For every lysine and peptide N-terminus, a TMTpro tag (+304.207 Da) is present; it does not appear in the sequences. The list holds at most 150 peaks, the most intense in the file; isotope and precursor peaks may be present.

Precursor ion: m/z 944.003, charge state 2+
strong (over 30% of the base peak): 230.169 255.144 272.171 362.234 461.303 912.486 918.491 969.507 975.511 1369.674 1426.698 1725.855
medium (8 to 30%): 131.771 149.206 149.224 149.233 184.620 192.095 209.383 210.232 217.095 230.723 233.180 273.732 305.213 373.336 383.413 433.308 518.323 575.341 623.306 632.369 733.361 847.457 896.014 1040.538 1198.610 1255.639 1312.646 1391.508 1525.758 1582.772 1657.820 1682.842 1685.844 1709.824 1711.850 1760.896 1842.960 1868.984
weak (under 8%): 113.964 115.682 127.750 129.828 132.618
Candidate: GVGGGGGTAGPGSGAGTLPR, firm
Theoretical neutral mass: 1885.9931 Da
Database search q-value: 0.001
Order taken from the database: G7-T8, P11-L18, P19-R20
Annotation:
| m/z | ion |
|---|---|
| 272.17 | y2 |
| 912.49 | y10 |
| 969.51 | y11 |
| 1040.54 | y12 |
| 1198.61 | y14 |
| 1255.64 | y15 |
| 1312.65 | y16 |
| 1369.67 | y17 |
| 1426.70 | y18 |
| 1525.76 | y19 |
| 362.23 | b1 |
| 461.30 | b2 |
| 518.32 | b3 |
| 575.34 | b4 |
| 632.37 | b5 |
| 847.46 | b8 |
| 918.49 | b9 |
| 975.51 | b10 |
| 255.14 | y2-NH3 |
| 433.31 | a2 |
| 305.21 | cleaved tag |

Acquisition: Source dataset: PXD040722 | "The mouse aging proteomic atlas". organism=Mus musculus. The protease used was trypsin. Spectra from Orbitrap Fusion Lumos.